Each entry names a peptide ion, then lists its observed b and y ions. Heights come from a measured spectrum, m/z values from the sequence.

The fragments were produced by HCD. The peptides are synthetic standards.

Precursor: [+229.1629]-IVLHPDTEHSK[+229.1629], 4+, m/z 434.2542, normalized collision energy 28
729.409|20 = y4
692.466|120 = b4
600.367|100 = y3
590.301|30 = y8++
567.821|220 = b8++
555.407|849 = b3
521.772|999 = y7++
503.300|40 = b7++
473.246|140 = y6++
463.308|539 = y2
453.580|40 = b10+++
452.776|70 = b6++
442.323|350 = b2
424.570|100 = b9+++
415.732|150 = y5++
393.870|60 = y8+++
376.276|180 = y1
365.208|20 = y4++
348.184|290 = y7+++
346.736|210 = b4++
343.254|80 = b1
300.687|140 = y3++
232.158|10 = y2++

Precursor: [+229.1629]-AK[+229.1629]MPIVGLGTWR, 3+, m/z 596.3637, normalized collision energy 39
1129.619|50 = y10
998.578|240 = y9
901.525|40 = y8
806.986|40 = b11++
788.441|260 = y7
743.942|70 = y11++
713.946|120 = b10++
689.373|260 = y6
663.423|230 = b9++
658.465|50 = b2
634.912|130 = b8++
578.370|460 = b7++
549.859|340 = b6++
519.267|110 = y4
500.325|759 = b5++
462.246|20 = y3
443.783|150 = b4++
395.257|999 = b3++
361.198|60 = y2
329.736|460 = b2++
301.207|120 = b1
260.137|30 = y4++
175.119|460 = y1

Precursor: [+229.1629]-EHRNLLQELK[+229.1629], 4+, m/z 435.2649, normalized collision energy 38
992.584|10 = b6
879.500|10 = b5
625.346|150 = b8++
618.402|120 = y3
560.825|350 = b7++
496.796|430 = b6++
489.360|330 = y2
440.254|500 = b5++
383.712|420 = b4++
376.276|999 = y1
359.213|40 = b1
326.690|80 = b3++
293.838|30 = b5+++
256.143|40 = b4+++
245.184|10 = y2++

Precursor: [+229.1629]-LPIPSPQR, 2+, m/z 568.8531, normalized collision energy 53
794.452|112 = y7
737.476|10 = b5
697.399|20 = y6
584.315|235 = y5
553.391|235 = b3
487.262|41 = y4
440.307|245 = b2
400.230|214 = y3
343.254|999 = b1
303.178|31 = y2
175.119|642 = y1

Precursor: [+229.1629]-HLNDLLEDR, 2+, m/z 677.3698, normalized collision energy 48
987.511|50 = y8
874.427|40 = y7
822.467|70 = b5
760.384|30 = y6
709.383|519 = b4
645.357|380 = y5
594.356|70 = b3
532.273|60 = y4
480.313|130 = b2
419.188|50 = y3
367.229|579 = b1
355.195|320 = b4++
323.182|30 = y5++
290.146|420 = y2
175.119|999 = y1

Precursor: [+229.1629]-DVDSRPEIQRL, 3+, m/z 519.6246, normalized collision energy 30
755.441|64 = y6
606.838|16 = y10++
559.292|644 = b3
529.346|32 = y4
514.764|32 = b7++
499.791|999 = y8++
401.716|64 = b5++
378.224|16 = y6++
345.197|32 = b1

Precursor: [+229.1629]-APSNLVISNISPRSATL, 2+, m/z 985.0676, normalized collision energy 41
1668.928|140 = y16
1571.875|20 = y15
1484.843|20 = y14
1370.800|50 = y13
1325.763|10 = b11
1257.716|120 = y12
1238.731|10 = b10
1158.648|160 = y11
1125.646|60 = b9
1045.564|190 = y10
1011.604|40 = b8
958.532|70 = y9
924.572|90 = b7
919.520|10 = b16++
844.489|50 = y8
811.488|270 = b6
789.962|30 = b13++
731.405|110 = y7
712.419|380 = b5
644.373|210 = y6
599.335|360 = b4
547.320|20 = y5
485.292|70 = b3
398.260|40 = b2
301.207|999 = b1
233.150|50 = y2
132.102|10 = y1

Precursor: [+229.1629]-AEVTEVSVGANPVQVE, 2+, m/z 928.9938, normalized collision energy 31
1482.800|90 = b13
1286.679|769 = b11
1172.636|500 = b10
1101.599|340 = b9
1044.578|350 = b8
945.509|619 = b7
858.477|999 = b6
759.409|639 = b5
685.352|90 = y6
630.366|190 = b4
571.309|519 = y5
529.318|210 = b3
430.250|120 = b2
375.187|210 = y3
301.207|90 = b1
247.129|30 = y2
148.060|280 = y1

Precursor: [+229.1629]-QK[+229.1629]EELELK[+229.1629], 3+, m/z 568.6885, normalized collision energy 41
1328.783|40 = b7
1215.698|170 = b6
1086.656|80 = b5
989.572|200 = y6
973.572|170 = b4
860.529|230 = y5
844.529|60 = b3
731.486|320 = y4
673.918|340 = y7++
664.895|210 = b7++
618.402|390 = y3
608.353|969 = b6++
543.832|300 = b5++
489.360|659 = y2
487.290|999 = b4++
422.768|380 = b3++
376.276|909 = y1
358.229|420 = b1

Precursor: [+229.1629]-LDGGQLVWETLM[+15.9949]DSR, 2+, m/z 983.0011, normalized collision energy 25
1703.851|250 = b13
1622.748|100 = y14
1507.721|400 = y13
1441.789|50 = b11
1265.620|50 = y10
1227.657|150 = b9
1152.535|100 = y9
1098.615|100 = b8
1053.467|200 = y8
912.535|400 = b7
867.388|50 = y7
813.467|150 = b6
738.345|150 = y6
700.383|100 = b5
515.303|50 = b3
458.281|949 = b2
343.254|200 = b1
262.151|999 = y2
175.119|50 = y1